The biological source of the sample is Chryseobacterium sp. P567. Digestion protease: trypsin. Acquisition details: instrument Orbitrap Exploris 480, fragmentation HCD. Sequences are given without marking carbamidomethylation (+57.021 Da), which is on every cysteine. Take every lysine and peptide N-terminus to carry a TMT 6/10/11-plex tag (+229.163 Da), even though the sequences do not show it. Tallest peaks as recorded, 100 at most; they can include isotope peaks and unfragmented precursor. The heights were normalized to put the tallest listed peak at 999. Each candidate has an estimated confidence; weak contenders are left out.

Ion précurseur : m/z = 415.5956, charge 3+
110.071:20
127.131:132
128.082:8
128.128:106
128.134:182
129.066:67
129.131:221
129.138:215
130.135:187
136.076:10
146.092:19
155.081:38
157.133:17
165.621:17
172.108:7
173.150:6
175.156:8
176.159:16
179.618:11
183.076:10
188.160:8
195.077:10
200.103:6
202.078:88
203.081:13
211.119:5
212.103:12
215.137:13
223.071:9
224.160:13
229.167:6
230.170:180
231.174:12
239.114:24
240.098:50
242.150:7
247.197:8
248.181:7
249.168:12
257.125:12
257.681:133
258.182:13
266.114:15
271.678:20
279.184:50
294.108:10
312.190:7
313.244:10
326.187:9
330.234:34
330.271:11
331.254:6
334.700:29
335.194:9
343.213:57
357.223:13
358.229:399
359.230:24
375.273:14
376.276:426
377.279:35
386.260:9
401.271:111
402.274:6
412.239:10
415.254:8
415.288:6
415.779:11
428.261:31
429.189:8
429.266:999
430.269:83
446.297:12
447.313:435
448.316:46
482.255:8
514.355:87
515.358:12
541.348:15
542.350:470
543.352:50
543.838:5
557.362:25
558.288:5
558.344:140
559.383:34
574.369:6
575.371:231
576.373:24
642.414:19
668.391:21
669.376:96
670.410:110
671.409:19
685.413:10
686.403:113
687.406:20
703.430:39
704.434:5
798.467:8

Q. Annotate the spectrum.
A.
ion	m/z
b2+	429.266
b3+	542.350
y2+	447.313
y1+	376.276
b1+	358.229
y3+	575.371
reporter ion	129.131
reporter ion	129.138
reporter ion	130.135
reporter ion	128.134
tag ion	230.170
y3-NH3+	558.344
reporter ion	127.131
y4-NH3+	686.403
a2+	401.271
b4+	670.410
reporter ion	128.128
a3+	514.355
b2+ 13C	430.269
b3+ 13C	543.352
y2+ 13C	448.316
y4+	703.430
y1+ 13C	377.279
a1+	330.234
y3-H2O+	557.362
b1+ 13C	359.230
y3+ 13C	576.373
y4-NH3+ 13C	687.406
a4+	642.414
b4+ 13C	671.409
y2++	224.160
internal QQ	257.125
tag ion 13C	231.174
a3+ 13C	515.358
b2-NH3+	412.239
b5+	798.467
internal IQ	242.150
internal QA-CO	172.108
a2+ 13C	402.274
internal QA	200.103
y4+ 13C	704.434

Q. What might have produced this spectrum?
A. QAIQQAK
Chance of being right: 99%

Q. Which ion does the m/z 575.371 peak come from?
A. m/z 575.371 is labelled y3+, which refers to the last 3 residues (QAK), charge 1+.